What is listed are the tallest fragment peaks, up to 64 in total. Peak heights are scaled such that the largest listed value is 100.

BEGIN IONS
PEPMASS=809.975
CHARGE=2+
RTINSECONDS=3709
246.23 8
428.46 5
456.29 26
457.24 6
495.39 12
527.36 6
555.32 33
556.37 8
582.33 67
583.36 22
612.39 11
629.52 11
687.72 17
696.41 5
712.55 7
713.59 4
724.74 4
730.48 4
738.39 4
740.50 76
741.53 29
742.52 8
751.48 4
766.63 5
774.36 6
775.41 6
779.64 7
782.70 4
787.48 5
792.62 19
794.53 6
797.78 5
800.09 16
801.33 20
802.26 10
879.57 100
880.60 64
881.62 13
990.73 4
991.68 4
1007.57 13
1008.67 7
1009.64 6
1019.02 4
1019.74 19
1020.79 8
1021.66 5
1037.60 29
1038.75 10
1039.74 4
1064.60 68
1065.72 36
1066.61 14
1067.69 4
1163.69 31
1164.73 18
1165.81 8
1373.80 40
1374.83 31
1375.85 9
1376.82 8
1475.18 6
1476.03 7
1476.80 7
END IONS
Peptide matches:
1) [iTRAQ4plex]-TPIVGQPSIPGGPVR - 0.99
PTMs: an iTRAQ 4-plex tag on the N-terminus
Monoisotopic mass: 1617.9324 Da
Matched intensity: 75%
Bond coverage: 6 of 14
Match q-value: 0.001
Observed mass: 1617.935 Da
Order taken from the database: P2-I3, P7-I9, P10-R15
Marked peaks: 582.33 = y6, 879.57 = y9 +PSI, 1007.57 = y10 +Q, 1064.60 = y11 +G, 1163.69 = y12 +V, 1373.80 = y14 +PI, 687.72 = y14 2+, 246.23 = b1 +[iTRAQ4plex]-T, 456.29 = b3 +PI, 555.32 = b4 +V, 612.39 = b5 +G, 740.50 = b6 +Q, 1037.60 = b9 +PSI, 495.39 = y10-H2O 2+, 1019.74 = b9-H2O, 527.36 = a4, 712.55 = a6, 457.24 = b3 M+1, 556.37 = b4 M+1, 583.36 = y6 M+1, 741.53 = b6 M+1, 880.60 = y9 M+1, 1008.67 = y10 M+1, 1020.79 = b9-H2O M+1, 1038.75 = b9 M+1, 1065.72 = y11 M+1, 1164.73 = y12 M+1, 1374.83 = y14 M+1

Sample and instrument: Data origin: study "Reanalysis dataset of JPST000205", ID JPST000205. The sample was sourced from Homo sapiens. iTRAQ 4-plex labelled peptides from HCT116 clones, SCX fractionation, reversed-phase LC-MS/MS on LTQ Orbitrap Velos with HCD (and CID) fragmentation. Conditions of this sample: strain: HCT116; material: cells; health: colorectal cancer; itraq mix: metastatic clone (116, 117) vs non-metastatic parent clone (114, 115). Peptides were generated by digestion with trypsin. Source instrument: LTQ Orbitrap Velos. MS2 resolution: low (0.5 m/z tolerance).